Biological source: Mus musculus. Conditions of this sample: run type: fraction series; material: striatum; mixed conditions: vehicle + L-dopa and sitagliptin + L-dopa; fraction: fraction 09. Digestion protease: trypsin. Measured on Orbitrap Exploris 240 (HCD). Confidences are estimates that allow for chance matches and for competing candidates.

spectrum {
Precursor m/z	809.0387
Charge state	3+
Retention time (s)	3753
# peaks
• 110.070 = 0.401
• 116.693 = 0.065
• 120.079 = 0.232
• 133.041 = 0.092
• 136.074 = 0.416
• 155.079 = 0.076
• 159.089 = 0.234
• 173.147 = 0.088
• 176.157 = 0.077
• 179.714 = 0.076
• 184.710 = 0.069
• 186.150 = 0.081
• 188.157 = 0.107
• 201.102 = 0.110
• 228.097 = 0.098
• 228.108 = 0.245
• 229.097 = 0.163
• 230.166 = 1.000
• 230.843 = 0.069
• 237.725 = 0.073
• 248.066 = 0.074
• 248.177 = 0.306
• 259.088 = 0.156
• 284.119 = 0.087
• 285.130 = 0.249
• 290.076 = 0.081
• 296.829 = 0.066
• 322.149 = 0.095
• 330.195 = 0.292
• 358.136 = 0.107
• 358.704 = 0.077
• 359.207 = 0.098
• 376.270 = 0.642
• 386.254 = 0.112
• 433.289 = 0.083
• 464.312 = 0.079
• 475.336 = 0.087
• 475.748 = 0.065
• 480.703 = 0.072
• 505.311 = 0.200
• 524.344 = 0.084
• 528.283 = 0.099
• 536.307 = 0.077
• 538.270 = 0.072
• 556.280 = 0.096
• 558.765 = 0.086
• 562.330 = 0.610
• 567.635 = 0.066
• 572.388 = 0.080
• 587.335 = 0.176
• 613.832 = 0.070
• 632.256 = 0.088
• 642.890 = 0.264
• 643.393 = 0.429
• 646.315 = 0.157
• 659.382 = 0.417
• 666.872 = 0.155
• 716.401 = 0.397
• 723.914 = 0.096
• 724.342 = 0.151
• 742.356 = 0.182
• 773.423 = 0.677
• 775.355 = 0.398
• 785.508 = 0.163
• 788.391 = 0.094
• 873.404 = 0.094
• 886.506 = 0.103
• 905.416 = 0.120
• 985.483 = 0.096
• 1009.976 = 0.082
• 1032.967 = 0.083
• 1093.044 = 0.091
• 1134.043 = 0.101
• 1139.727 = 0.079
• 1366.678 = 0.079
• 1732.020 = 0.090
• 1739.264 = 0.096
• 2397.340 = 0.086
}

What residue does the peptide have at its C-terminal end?
That is lysine (K).

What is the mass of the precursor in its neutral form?
Neutral mass: 2424.094 Da; formula: (m/z − 1.00728) × 3.

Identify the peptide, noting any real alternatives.
FHTGIWYSC[Carbamidomethyl]EEELGGPGEK[TMT6plex] (high, 99%)

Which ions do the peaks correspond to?
110.070 imm H | 120.079 imm F | 133.041 imm C(cam) | 136.074 imm Y | 155.079 GP internal | 159.089 imm W | 230.166 whole tag | 248.066 SC[Carbamidomethyl] internal | 259.088 EE internal | 284.119 PGE internal | 285.130 b2 | 290.076 C[Carbamidomethyl]E internal | 330.195 y4^2 | 358.704 y5^2 | 376.270 y1 | 505.311 y2 | 528.283 a5 | 538.270 b5-18 | 556.280 b5 | 562.330 y3 | 632.256 b10-18^2 | 659.382 y4 | 716.401 y5 | 724.342 b6-18 | 742.356 b6 | 773.423 y6 | 886.506 y7 | 905.416 b7